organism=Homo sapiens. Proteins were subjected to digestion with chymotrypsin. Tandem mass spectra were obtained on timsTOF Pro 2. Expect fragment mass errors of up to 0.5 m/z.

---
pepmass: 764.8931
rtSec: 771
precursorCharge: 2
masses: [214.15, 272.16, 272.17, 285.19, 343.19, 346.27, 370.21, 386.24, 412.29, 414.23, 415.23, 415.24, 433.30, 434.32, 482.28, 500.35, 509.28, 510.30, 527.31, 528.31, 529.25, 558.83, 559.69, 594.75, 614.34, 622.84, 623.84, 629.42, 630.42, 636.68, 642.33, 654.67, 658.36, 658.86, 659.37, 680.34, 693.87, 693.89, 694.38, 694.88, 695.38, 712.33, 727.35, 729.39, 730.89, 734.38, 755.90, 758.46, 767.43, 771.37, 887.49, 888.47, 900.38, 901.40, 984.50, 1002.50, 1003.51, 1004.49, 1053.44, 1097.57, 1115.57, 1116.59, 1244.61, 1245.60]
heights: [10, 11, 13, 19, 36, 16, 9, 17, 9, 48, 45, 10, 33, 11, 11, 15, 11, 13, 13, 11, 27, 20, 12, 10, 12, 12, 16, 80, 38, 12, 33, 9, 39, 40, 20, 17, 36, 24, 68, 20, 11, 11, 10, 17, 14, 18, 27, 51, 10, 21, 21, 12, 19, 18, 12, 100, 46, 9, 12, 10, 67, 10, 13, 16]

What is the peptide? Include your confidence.
1. AAAAEIDEEPVSKAK (high)

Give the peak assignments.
[(214.15, "b3"), (285.19, "b4"), (346.27, "y3"), (386.24, "a5"), (414.23, "b5"), (433.30, "y4"), (434.32, "y4 iso1"), (509.28, "b6-H2O"), (527.31, "b6"), (622.84, "y11^2+"), (629.42, "y6"), (630.42, "y6 iso1"), (642.33, "b7"), (658.36, "y12^2+"), (693.87, "y13^2+"), (729.39, "y14^2+"), (755.90, "p-H2O^2+"), (758.46, "y7"), (771.37, "b8"), (887.49, "y8"), (888.47, "y8 iso1"), (900.38, "b9"), (984.50, "y9-H2O"), (1002.50, "y9"), (1003.51, "y9 iso1"), (1097.57, "y10-H2O"), (1115.57, "y10"), (1116.59, "y10 iso1"), (1244.61, "y11")]

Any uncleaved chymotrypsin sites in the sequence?
It has none.

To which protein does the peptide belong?
Nascent polypeptide-associated complex subunit alpha (NACA, Q13765), residues 54 to 68.

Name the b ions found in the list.
b3, b4, b5, b6, b7, b8 and b9.

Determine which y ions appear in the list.
y3, y4, y6, y7, y8, y9, y10, y11, y12, y13 and y14.